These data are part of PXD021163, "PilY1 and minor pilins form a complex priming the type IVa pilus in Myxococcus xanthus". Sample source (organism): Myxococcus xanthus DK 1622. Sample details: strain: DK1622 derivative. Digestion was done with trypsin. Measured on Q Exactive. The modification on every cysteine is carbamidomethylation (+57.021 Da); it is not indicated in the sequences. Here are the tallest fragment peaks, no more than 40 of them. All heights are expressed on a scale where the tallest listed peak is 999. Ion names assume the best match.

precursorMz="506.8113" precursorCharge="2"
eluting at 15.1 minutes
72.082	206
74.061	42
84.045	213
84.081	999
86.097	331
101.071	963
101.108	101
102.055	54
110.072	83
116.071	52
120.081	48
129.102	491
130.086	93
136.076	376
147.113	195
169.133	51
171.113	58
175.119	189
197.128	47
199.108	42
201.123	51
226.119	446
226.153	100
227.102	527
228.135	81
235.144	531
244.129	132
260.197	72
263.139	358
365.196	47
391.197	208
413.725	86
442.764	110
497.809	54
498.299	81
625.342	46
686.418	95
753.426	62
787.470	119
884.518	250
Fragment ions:
ion	m/z
y1	147.113
y2	260.197
y6	686.418
y7	787.470
y8	884.518
y8^2+	442.764
b2	226.153
b7	753.426
y1-H2O	129.102
y1-NH3	130.086
a1	101.108
parent-H2O^2+	497.809
parent-NH3^2+	498.299
immonium T	74.061
immonium Q-NH3	84.045
immonium K-NH3	84.081
immonium L/I	86.097
immonium Q	101.071
What it could be:
* KPTGQLQIK 0.99
Modifications: none | Chemical formula: C45H81N13O13 | Mass error: +0.4 ppm | Intensity explained: 54% | Cleavages seen: 5 of 8 | From protein: UvrABC system protein A (snorO, Q1D8L1) | Position in protein: 449-457 | Species: Myxococcus xanthus | Observed mass: 1011.608 Da